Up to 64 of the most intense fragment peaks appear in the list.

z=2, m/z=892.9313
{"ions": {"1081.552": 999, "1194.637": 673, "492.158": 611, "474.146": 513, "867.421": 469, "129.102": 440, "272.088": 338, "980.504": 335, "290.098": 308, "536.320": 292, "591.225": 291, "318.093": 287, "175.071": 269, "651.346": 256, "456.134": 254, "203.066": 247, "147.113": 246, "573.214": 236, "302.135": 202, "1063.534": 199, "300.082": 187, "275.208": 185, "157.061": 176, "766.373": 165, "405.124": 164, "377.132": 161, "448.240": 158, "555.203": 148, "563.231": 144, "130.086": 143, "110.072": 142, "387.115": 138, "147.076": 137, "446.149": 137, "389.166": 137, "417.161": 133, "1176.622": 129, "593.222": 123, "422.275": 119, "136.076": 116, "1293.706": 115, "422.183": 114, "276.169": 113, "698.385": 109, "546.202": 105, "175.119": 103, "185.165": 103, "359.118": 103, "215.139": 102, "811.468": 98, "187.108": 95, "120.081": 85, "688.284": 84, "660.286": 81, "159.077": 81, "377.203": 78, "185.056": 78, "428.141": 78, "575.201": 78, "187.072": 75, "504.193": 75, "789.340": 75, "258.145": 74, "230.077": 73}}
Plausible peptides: {"SSDSDVITLTDDNFKK": "secure"}
Elemental formula: C75H121N19O31
Calculated monoisotopic mass: 1783.8476 Da
Error: +0.3 ppm
Bond coverage: 14 of 15
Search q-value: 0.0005
Observed mass: 1783.848 Da
Peak annotations: 120.081 [imm. F], 129.102 [y1-H2O], 130.086 [y1-NH3], 147.076 [a2], 147.113 [y1], 157.061 [b2-H2O], 175.071 [b2], 185.056 [internal-SD-H2O], 203.066 [internal-SD], 215.139 [internal-IT], 230.077 [internal-DN], 272.088 [b3-H2O], 275.208 [y2], 276.169 [internal-FK], 290.098 [b3], 300.082 [internal-DSD-H2O], 302.135 [internal-SDV], 318.093 [internal-DSD], 359.118 [b4-H2O], 377.132 [b4], 405.124 [internal-SDSD], 417.161 [internal-DSDV], 422.275 [y3], 446.149 [internal-TDDN], 474.146 [b5-H2O], 492.158 [b5], 536.320 [y4], 563.231 [a6], 573.214 [b6-H2O], 591.225 [b6], 651.346 [y5], 766.373 [y6], 867.421 [y7], 980.504 [y8], 1063.534 [y9-H2O], 1081.552 [y9], 1176.622 [y10-H2O], 1194.637 [y10], 1293.706 [y11]

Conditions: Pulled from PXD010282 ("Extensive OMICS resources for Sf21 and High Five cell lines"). Species in the dataset: Spodoptera frugiperda and Trichoplusia ni. Sample details: strain: Sf21; material: cells; extract: tryptic peptides, high pH reversed-phase prefractionated; method: MaxQuant Andromeda peak list, HCD FTMS. The enzyme used for digestion was trypsin. Peaks come from MaxQuant's processed lists, in which most multiply charged fragments are given as 1+.